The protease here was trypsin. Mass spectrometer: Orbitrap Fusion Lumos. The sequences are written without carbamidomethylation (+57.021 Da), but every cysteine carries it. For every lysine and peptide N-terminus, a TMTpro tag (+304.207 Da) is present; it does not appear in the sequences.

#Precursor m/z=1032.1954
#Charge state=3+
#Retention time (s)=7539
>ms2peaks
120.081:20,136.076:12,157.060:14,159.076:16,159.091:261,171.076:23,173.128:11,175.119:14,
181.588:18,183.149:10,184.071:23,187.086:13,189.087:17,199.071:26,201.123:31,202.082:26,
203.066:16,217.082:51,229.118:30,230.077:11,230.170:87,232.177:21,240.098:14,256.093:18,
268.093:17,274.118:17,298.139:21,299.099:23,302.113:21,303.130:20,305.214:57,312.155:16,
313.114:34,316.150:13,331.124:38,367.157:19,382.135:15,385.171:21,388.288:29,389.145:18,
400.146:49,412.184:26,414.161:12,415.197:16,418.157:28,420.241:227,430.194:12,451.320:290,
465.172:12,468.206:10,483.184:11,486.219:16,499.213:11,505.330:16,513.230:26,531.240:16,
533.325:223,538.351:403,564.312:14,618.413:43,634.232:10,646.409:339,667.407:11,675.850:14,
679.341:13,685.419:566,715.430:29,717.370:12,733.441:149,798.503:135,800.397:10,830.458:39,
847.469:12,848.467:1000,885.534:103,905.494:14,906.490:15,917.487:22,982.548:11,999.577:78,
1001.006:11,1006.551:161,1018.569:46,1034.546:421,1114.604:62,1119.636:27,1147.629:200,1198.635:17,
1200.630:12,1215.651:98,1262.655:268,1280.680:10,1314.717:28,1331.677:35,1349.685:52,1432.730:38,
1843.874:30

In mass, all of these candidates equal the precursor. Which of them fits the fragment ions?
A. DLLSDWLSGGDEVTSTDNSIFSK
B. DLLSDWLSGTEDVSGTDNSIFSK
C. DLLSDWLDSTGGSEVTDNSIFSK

Result: C, DLLSDWLDSTGGSEVTDNSIFSK. Matched fragment ions of the b and y series: 15 for A, 15 for B and 18 for C.

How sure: almost certain
Fragment annotation:
imm(F) 120.081
internal TG 159.076
imm(W) 159.091
internal ST-H2O 171.076
internal LS-CO 173.128
internal NS-H2O 184.071
internal ST 189.087
internal SE-H2O 199.071
internal LS 201.123
internal NS 202.082
internal SD 203.066
internal SE 217.082
internal LD 229.118
internal DN 230.077
internal DW-CO 274.118
internal LSD-H2O 298.139
internal DW 302.113
internal STGG 303.130
intact tag 305.214
internal TDN-H2O 313.114
internal LSD 316.150
internal TDN 331.124
internal SDW 389.145
internal DWL 415.197
internal TDNS 418.157
b1 420.241
internal VTDN 430.194
y1 451.320
a2 505.330
b2 533.325
y2 538.351
a3 618.413
b3 646.409
y3-H2O 667.407
y3 685.419
b4-H2O 715.430
b4 733.441
y4 798.503
b5-H2O 830.458
b5 848.467
y5 885.534
y6-NH3 982.548
y6 999.577
a6 1006.551
b6 1034.546
y7 1114.604
a7 1119.636
b7 1147.629
y8-NH3 1198.635
y8 1215.651
b8 1262.655
y9 1314.717
b9-H2O 1331.677
b9 1349.685
b10-H2O 1432.730